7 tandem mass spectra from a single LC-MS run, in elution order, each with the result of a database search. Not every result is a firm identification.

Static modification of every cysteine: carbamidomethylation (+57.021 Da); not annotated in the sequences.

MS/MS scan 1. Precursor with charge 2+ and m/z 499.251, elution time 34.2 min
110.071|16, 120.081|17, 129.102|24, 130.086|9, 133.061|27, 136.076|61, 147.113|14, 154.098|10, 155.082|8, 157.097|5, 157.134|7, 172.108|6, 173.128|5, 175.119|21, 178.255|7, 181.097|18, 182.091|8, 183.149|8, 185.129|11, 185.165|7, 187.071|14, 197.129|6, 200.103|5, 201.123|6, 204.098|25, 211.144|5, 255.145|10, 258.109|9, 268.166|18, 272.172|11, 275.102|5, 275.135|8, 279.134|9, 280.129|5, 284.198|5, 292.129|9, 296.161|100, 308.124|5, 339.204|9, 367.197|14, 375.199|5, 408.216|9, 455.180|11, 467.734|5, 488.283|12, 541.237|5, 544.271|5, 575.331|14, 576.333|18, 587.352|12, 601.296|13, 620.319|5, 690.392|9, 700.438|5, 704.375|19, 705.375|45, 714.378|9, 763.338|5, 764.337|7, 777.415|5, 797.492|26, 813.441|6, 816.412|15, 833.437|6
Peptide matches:
- YQEGFVPR picked at isotope +2 (0.60)
Precursor neutral mass: 996.487 Da (M+2 peak)
Matched peaks:
m/z 175.12: y1 +R
m/z 272.17: y2 +P
m/z 575.33: y5 +GFV
m/z 704.38: y6 +E
m/z 292.13: b2 +YQ
m/z 255.15: y2-17
m/z 275.10: b2-17
m/z 120.08: imm(F)
m/z 136.08: imm(Y)
m/z 576.33: y5 iso1
m/z 705.38: y6 iso1

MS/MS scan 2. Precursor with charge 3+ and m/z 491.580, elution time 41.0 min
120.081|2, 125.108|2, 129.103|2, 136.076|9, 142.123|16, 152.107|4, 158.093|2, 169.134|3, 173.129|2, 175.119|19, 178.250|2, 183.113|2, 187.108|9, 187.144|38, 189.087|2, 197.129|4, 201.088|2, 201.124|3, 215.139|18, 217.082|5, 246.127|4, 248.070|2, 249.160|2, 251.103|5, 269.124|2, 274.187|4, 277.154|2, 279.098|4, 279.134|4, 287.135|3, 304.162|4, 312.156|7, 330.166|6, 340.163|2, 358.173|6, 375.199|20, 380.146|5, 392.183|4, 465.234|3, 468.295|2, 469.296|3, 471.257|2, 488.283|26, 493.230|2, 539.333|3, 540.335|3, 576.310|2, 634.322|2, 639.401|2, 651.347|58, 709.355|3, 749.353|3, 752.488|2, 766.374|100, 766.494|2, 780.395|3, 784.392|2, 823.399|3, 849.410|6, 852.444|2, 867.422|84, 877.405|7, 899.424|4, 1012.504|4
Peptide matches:
- VSCIIDEEHLTR picked at isotope +1 (0.65)
Precursor neutral mass: 1471.718 Da (M+1 peak)
Matched peaks:
m/z 175.12: y1 +R
m/z 784.39: y6
m/z 899.42: y7 +D
m/z 1012.50: y8 +I
m/z 187.11: b2 +VS
m/z 158.09: y1-17

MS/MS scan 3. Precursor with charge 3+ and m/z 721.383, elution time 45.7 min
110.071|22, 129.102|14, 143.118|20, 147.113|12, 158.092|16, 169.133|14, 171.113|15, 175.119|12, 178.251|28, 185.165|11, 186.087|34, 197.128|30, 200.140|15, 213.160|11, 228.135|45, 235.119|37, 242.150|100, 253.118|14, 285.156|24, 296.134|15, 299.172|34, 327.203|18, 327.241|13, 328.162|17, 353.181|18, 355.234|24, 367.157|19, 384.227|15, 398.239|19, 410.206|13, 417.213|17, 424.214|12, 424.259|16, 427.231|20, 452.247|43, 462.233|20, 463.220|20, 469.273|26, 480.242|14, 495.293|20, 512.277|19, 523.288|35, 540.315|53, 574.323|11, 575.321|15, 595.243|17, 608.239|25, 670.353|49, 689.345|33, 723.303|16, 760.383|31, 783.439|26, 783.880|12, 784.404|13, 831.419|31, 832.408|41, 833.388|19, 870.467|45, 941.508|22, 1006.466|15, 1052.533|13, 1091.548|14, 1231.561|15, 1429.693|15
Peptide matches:
- VGINLPHSASDQASLGTHIDK picked at isotope +2 (0.90)
Modified residues: none
Precursor neutral mass: 2161.127 Da (M+2 peak)
Order not fixed by the main ion series: V1-N4, S8-D11, G16-D20
Matched peaks:
m/z 147.11: y1 +K
m/z 670.35: y6
m/z 783.44: y7 +L
m/z 870.47: y8 +S
m/z 941.51: y9 +A
m/z 1429.69: y14
m/z 783.88: y15(2+) +H
m/z 832.41: y16(2+) +P
m/z 384.23: b4
m/z 1091.55: b11
m/z 689.35: b14(2+) +QAS
m/z 1052.53: y10-17
m/z 129.10: a2
m/z 285.16: int GIN
m/z 296.13: int HSA
m/z 398.24: int GINL
m/z 110.07: imm(H)

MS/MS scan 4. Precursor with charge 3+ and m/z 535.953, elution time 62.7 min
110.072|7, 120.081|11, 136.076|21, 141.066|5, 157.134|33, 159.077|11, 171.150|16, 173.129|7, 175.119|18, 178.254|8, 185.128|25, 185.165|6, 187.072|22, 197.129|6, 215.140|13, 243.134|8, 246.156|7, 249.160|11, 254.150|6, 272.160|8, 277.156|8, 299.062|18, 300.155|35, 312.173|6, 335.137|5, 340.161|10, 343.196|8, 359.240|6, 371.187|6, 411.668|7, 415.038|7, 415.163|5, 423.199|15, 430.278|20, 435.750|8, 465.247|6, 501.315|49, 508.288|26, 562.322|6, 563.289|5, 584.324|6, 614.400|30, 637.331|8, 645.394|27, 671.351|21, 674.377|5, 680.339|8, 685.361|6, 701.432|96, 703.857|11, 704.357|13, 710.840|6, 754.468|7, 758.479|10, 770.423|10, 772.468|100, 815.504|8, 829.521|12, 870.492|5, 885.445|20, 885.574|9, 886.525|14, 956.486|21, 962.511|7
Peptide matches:
- VVDSLESALEHIHR picked at isotope +1 (0.60)
Precursor neutral mass: 1604.837 Da (M+1 peak)
Matched peaks:
m/z 175.12: y1 +R
m/z 312.17: y2 +H
m/z 562.32: y4 +HI
m/z 962.51: y8
m/z 703.86: y12(2+)
m/z 637.33: y11-18(2+)
m/z 171.15: a2
m/z 110.07: imm(H)
m/z 704.36: y12(2+) iso1

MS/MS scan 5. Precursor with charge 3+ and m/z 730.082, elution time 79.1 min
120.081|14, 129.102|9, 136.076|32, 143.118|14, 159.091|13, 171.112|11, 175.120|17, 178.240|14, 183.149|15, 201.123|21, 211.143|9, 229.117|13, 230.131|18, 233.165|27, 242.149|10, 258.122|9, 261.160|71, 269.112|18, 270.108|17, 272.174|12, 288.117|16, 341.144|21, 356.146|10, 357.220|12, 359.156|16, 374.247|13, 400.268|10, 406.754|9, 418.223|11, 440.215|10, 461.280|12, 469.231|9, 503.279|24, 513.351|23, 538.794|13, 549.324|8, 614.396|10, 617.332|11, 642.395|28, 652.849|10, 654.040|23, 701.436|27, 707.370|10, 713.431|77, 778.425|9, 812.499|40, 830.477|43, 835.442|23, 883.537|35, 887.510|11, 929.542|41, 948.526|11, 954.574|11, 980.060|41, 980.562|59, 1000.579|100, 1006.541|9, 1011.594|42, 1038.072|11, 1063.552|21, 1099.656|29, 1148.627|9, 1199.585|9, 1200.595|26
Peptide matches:
- LDPAGRPDLAGLGAAVAEIKPR picked at isotope +1 (0.99)
Modified residues: none
Precursor neutral mass: 2187.224 Da (M+1 peak)
Order not fixed by the main ion series: L1-D2, P3-A10
Matched peaks:
m/z 175.12: y1 +R
m/z 272.17: y2 +P
m/z 400.27: y3 +K
m/z 513.35: y4 +I
m/z 642.40: y5 +E
m/z 713.43: y6 +A
m/z 357.22: y6(2+)
m/z 812.50: y7 +V
m/z 406.75: y7(2+)
m/z 883.54: y8 +A
m/z 954.57: y9 +A
m/z 1011.59: y10 +G
m/z 980.06: y20(2+)
m/z 229.12: b2 +LD
m/z 1006.54: b10
m/z 1063.55: b11 +G
m/z 617.33: b13(2+) +LG
m/z 652.85: b14(2+) +A
m/z 887.51: y18-17(2+)
m/z 201.12: a2
m/z 242.15: int LAG
m/z 341.14: int DPAG
m/z 980.56: y20(2+) iso1

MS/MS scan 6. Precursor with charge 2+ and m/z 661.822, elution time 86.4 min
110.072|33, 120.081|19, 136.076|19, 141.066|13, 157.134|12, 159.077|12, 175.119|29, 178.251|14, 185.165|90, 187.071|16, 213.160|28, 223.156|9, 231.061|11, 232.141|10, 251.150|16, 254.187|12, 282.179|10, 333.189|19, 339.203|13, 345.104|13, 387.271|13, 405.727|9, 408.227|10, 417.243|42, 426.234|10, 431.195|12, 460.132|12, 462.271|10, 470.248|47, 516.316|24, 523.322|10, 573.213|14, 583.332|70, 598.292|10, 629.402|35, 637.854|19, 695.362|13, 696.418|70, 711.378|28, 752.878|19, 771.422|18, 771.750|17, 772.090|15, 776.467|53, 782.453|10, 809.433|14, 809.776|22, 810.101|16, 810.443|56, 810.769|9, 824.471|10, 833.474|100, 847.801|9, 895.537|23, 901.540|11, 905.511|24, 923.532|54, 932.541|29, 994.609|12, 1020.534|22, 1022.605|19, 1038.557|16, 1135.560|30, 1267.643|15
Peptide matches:
- ADDDEFLEIVR picked at isotope +1 (0.99)
Modified residues: none
Precursor neutral mass: 1321.629 Da (M+1 peak)
Order not fixed by the main ion series: A1-D2, I9-V10
Matched peaks:
m/z 175.12: y1 +R
m/z 387.27: y3 +IV
m/z 516.32: y4 +E
m/z 629.40: y5 +L
m/z 776.47: y6 +F
m/z 905.51: y7 +E
m/z 1020.53: y8 +D
m/z 1135.56: y9 +D
m/z 187.07: b2 +AD
m/z 159.08: a2
m/z 120.08: imm(F)

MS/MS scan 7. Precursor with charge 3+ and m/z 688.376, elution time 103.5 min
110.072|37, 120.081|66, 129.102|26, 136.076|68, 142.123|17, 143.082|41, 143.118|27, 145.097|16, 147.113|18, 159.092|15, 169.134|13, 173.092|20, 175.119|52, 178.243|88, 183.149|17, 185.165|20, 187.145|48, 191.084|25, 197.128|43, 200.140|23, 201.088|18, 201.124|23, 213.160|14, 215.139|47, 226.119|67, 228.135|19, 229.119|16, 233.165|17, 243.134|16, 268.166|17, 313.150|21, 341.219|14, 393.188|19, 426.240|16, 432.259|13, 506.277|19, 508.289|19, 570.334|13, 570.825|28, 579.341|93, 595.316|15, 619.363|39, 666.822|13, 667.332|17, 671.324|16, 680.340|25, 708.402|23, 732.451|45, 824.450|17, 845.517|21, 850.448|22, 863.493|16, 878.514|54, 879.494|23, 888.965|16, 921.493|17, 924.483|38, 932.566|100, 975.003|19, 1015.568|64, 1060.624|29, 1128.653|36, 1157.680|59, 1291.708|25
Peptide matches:
- LTAEENLYLHGLLYGLSR picked at isotope +1 (0.99)
Modified residues: none
Precursor neutral mass: 2062.106 Da (M+1 peak)
Order not fixed by the main ion series: E5-L7, G11-L12, G15-S17
Matched peaks:
m/z 175.12: y1 +R
m/z 432.26: y4 +GLS
m/z 595.32: y5 +Y
m/z 708.40: y6 +L
m/z 878.51: y8 +GL
m/z 1015.57: y9 +H
m/z 508.29: y9(2+)
m/z 1128.65: y10 +L
m/z 1291.71: y11 +Y
m/z 824.45: y14(2+) +ENL
m/z 888.97: y15(2+) +E
m/z 924.48: y16(2+) +A
m/z 975.00: y17(2+) +T
m/z 215.14: b2 +LT
m/z 197.13: b2-18
m/z 268.17: b3-18
m/z 187.15: a2
m/z 110.07: imm(H)
m/z 136.08: imm(Y)

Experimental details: Sample organism: Moorella thermoacetica ATCC 39073. The sample was digested using trypsin. Fragmentation: HCD; instrument: Orbitrap Fusion Lumos.